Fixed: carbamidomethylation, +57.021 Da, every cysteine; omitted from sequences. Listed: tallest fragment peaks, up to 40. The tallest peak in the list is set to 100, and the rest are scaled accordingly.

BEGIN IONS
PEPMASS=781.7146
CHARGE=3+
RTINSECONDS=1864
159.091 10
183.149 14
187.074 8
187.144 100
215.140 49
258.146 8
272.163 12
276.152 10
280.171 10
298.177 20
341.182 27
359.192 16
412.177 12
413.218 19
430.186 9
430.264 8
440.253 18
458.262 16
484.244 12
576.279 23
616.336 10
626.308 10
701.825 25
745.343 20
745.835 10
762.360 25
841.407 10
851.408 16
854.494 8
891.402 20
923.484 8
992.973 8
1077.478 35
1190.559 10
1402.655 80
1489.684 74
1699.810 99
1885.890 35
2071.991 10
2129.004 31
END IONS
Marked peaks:
  159.091 immonium W
  187.074 internal GE
  187.144 a2
  215.140 b2
  258.146 y2-18
  272.163 b3
  276.152 y2
  298.177 internal PIS
  341.182 b4-18
  359.192 b4
  413.218 y3
  440.253 b5-18
  458.262 b5
  576.279 y4
  626.308 b7-18
  701.825 y10(2+)
  745.343 y11(2+)
  762.360 y5
  841.407 y13-18(2+)
  891.402 y6
  923.484 b10-18
  992.973 y16(2+)
  1077.478 y7
  1190.559 y8
  1402.655 y10
  1489.684 y11
  1699.810 y13
  1885.890 y15
  2071.991 y17
  2129.004 y18
Likeliest peptide: TLGSVGEPISPDIWEWYHEK
Confidence: confident
Modifications: none
Chemical formula: C109H155N25O33
Calculated mass: 2342.1219 Da
Precursor error: +0.0 ppm
Share of listed intensity explained: 88%
Bonds covered: 14 of 19
Precursor neutral mass: 2342.122 Da
Residues the ladder does not order: T1-L2, G6-E7, P8-I9, P11-D12, E19-K20

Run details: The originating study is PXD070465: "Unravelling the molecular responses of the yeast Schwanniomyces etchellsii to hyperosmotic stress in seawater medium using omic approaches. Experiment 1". Conditions of this sample: organism: Schwanniomyces etchellsii; strain: CECT 11406; material: yeast cells. The sample was digested using trypsin. The instrument was TripleTOF 6600+.